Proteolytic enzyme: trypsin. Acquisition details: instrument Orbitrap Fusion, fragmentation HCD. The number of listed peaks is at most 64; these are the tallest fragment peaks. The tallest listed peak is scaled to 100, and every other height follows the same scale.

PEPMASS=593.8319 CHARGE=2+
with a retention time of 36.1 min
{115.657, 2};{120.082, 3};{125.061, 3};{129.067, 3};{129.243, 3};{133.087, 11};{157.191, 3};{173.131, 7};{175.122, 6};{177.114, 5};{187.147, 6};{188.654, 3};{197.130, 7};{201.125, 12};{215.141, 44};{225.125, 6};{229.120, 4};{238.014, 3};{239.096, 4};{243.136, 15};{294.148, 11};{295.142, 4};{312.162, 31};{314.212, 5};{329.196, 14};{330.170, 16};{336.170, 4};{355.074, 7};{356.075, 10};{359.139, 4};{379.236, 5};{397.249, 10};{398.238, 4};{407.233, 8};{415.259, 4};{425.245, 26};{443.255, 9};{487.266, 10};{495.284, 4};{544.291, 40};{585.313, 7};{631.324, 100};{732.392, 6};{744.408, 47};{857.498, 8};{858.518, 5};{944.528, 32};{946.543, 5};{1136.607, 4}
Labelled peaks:
ion	m/z
y1 +R	175.122
y3 +PG	329.196
y5 +SA	487.266
y6 +G	544.291
y7 +S	631.324
y8 +L	744.408
y9 +L	857.498
y10 +S	944.528
b2 +EI	243.136
b3 +S	330.170
b4 +L	443.255
b2-18	225.125
b3-18	312.162
b4-18	425.245
a2	215.141
a4	415.259
prec-17^2	585.313
internal-IS-28	173.131
internal-IS	201.125
internal-ISL	314.212
Candidate: EISLLSGSAPGR
Est. probability: 0.99
Molecular formula: C50H87N15O18; Calculated monoisotopic mass: 1185.6354 Da; Precursor error: +11.7 ppm; Intensity explained: 74%; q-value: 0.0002; Stretches of unproven order: E1-I2, S8-A9, P10-G11